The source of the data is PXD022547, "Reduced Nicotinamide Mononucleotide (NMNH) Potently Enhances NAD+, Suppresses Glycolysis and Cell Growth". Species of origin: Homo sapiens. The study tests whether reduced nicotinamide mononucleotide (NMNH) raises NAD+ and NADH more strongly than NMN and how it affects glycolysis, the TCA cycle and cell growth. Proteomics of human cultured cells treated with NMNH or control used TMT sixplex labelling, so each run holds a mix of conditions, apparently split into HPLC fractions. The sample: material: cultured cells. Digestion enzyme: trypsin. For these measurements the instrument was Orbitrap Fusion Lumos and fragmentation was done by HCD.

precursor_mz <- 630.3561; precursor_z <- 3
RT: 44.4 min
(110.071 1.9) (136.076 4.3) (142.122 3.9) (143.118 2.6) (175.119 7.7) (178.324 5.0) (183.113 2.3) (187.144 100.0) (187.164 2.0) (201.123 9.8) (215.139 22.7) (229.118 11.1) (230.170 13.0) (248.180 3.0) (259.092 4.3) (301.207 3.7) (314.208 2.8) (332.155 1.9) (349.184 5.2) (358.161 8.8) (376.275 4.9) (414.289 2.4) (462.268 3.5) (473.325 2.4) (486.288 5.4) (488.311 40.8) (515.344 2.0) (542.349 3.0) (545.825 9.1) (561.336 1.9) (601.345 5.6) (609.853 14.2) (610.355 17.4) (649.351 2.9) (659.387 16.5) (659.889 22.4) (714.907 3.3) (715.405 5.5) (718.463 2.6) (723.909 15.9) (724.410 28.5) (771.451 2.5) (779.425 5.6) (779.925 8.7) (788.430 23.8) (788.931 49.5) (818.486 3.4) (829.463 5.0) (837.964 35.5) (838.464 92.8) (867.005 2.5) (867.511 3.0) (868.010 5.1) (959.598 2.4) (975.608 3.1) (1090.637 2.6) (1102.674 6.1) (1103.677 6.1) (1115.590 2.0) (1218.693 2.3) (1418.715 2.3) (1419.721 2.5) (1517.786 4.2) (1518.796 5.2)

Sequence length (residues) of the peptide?
Residue count: 15.

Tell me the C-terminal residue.
Arginine, R.

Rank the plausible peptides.
#1 TIVEEVQDGK(tmt)VISSR: 99%

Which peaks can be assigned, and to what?
a2 (187.144); y7++ (488.311); y13++ (837.964); y12++ (788.430); b2 (215.139); y10++ M+1 (659.889); y9++ M+1 (610.355); y10++ (659.387); y11++ (723.909); y9++ (609.853); tag ion (230.170); int VE (229.118); int IS (201.123); y8++ (545.825); int VEE (358.161); y12-H2O++ M+1 (779.925); y1 (175.119); y9-NH3++ (601.345); y12-H2O++ (779.425); y11-H2O++ M+1 (715.405); y3 (349.184); int EE (259.092); y4 (462.268); y11-H2O++ (714.907); y7 (975.608); b3 (314.208); y8 (1090.637); int IS-H2O (183.113); y9 (1218.693); y3-NH3 (332.155); y5 (561.336)

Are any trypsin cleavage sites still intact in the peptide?
missed=1; after K10.